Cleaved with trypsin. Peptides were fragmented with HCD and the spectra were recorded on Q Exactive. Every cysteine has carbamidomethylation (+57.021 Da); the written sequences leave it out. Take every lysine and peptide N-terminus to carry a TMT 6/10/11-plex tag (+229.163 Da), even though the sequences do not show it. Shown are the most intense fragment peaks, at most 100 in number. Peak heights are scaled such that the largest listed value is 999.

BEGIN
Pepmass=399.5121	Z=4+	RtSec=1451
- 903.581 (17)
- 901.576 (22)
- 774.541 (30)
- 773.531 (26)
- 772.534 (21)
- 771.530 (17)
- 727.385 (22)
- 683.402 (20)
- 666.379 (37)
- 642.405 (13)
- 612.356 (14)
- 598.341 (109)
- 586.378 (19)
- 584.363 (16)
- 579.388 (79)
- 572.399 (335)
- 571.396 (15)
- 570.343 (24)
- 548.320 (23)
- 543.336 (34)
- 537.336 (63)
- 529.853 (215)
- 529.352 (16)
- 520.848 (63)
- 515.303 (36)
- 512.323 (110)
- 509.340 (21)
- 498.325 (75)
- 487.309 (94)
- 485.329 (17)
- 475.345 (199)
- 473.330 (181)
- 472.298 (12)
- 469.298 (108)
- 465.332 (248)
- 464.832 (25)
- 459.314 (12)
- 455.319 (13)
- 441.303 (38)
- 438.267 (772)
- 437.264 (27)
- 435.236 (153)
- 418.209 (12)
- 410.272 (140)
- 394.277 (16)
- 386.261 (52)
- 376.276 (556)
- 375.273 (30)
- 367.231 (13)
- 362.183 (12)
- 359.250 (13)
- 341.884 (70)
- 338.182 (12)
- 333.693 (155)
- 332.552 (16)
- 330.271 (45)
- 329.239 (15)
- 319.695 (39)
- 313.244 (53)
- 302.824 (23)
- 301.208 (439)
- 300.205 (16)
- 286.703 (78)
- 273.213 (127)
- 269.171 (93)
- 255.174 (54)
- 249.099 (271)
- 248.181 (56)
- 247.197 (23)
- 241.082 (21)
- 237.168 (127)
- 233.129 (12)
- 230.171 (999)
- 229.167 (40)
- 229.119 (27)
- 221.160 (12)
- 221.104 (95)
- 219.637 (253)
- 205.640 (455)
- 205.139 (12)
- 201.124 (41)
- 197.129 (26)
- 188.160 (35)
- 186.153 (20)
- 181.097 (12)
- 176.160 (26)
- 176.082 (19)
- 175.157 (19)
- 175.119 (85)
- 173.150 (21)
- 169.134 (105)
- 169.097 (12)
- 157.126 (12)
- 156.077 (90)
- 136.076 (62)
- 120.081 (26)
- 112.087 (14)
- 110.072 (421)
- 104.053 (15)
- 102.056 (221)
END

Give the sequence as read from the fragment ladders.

With a charge of 4+, the precursor at m/z 399.5121 amounts to 1594.019 Da as a neutral molecule.

y series (read from the C-terminus; start 19.018, water plus a proton):
y1 376.276: +357.258 = K(+229.16)
y2 475.345: +99.069 = V
y3 572.399: +97.054 = P
From the last y ion to the intact peptide (MH+): 1022.63 = an unresolved gap

b ions, from the N-terminus, starting at a proton (1.007):
b1 301.208: +300.201 = A with the terminal +229.16
b2 438.267: +137.059 = H
b3 537.336: +99.069 = V
b4 666.379: +129.043 = E

Between the cleavages of b 666.379 and y 572.399, by the precursor mass: 357.26 = K(+229.16)

Result: AHVEKPVK, 1594.017 Da (calculated).

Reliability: 99%
Marked peaks: imm E 102.056, imm H 110.072, int. PV-CO 169.134, int. PV 197.129, int. VE-CO 201.124, b2 2+ 219.637, int. VE 229.119, whole tag 230.171, b3 2+ 269.171, a1 273.213, y3 2+ 286.703, b1 301.208, b4 2+ 333.693, b5 3+ 341.884, y1-NH3 359.250, y1 376.276, a2 410.272, b2 438.267, int. KP 455.319, int. EK-CO 459.314, y4 2+ 465.332, int. EK-H2O 469.298, y2 475.345, int. EK 487.309, a3 509.340, b5 2+ 512.323, y5-H2O 2+ 520.848, y5 2+ 529.853, b3 537.336, y3 572.399, y6 2+ 579.388, int. EKP 584.363, int. VEK 586.378, b4 666.379